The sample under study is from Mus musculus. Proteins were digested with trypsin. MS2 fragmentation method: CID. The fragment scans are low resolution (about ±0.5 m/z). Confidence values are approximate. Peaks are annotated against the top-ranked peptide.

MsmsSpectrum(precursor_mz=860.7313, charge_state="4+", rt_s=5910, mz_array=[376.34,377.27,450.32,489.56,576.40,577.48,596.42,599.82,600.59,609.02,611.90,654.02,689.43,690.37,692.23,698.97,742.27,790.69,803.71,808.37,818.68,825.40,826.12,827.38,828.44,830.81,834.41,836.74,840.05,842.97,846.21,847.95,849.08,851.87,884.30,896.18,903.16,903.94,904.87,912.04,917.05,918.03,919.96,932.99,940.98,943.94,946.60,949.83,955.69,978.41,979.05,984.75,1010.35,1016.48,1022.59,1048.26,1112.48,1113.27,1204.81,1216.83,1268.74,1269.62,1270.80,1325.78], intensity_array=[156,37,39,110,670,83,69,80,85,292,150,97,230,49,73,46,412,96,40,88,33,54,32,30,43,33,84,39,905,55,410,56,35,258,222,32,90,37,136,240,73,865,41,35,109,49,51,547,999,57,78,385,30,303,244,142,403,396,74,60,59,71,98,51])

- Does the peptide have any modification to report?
  Yes. What should be reported: a TMT 6/10/11-plex tag on the N-terminus, a TMT 6/10/11-plex tag on K5 and a TMT 6/10/11-plex tag on K24.

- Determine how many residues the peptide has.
  Number of residues: 24.

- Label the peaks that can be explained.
  y1 +K[TMT6plex] (376.34) | y2 +L (489.56) | y3 +S (576.40) | y4 +I (689.43) | y5 +T (790.69) | y6 +N (904.87) | y9 +PSQ (1216.83) | y9^2 (609.02) | b6^2 (596.42) | b7^2 +D (654.02) | b12^2 (917.05) | b12^3 (611.90) | b14^2 +YV (1048.26) | b15^2 +E (1112.48) | b15^3 (742.27) | b17^2 +PS (1204.81) | b18^2 +Q (1268.74) | b18^3 (846.21) | b19^2 +N (1325.78) | b19^3 (884.30) | b20^3 +T (918.03) | b21^3 +I (955.69) | b22^3 +S (984.75) | b23^3 +L (1022.59) | y1 13C (377.27) | y3 13C (577.48) | y4 13C (690.37)

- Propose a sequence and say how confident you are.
  [TMT6plex]-RGIYK[TMT6plex]DDIAQVDYVEPSQNTISLK[TMT6plex]
Certainty: 0.99
Not ruled out: none close

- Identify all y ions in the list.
  y1, y2, y3, y4, y5, y6 and y9.

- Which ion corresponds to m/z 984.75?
  That's b22^3 at m/z 984.75, in other words the first 22 residues (RGIYKDDIAQVDYVEPSQNTIS), charge 3+.

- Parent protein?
  Transcription elongation factor SPT5 (Supt5h, O55201), residues 281 to 304.

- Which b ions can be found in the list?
  b6, b7, b12, b14, b15, b17, b18, b19, b20, b21, b22 and b23.